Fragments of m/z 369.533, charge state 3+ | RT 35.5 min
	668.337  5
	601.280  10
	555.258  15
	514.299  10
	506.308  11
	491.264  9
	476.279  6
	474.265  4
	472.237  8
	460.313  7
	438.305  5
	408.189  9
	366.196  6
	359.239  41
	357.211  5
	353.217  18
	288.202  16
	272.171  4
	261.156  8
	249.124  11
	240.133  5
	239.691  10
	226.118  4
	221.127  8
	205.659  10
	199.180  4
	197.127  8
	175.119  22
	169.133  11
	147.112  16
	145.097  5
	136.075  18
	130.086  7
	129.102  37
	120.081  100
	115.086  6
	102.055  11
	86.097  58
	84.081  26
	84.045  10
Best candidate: KEVDEFALR - 99%
Mods: none
Elemental formula: C49H79N13O16
Protein: Uncharacterized protein (100115937, A0A7M7GG25)
Position in protein: 179-187
Order taken from the database: K1-V3
Peak labels: {"immonium E-H2O": 84.045, "immonium K-NH3": 84.081, "immonium L/I": 86.097, "immonium E": 102.055, "immonium F": 120.081, "y_1": 175.119, "b_2-H2O": 240.133, "y_2": 288.202, "b_3": 357.211, "y_3": 359.239, "b_4": 472.237, "y_4": 506.308, "b_5": 601.280}
Looks chimeric with: IKPVLFM[Oxidation]NK, charge 3, m/z 369.22; its peaks: y_1 147.112, y_2 261.156, y_3 408.189, b_4 438.305, y_4 555.258, y_5 668.337

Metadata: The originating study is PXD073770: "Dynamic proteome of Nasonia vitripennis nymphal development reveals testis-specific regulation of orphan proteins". Sample from Nasonia vitripennis. Proteolysis: trypsin. Which instrument? Q Exactive HF.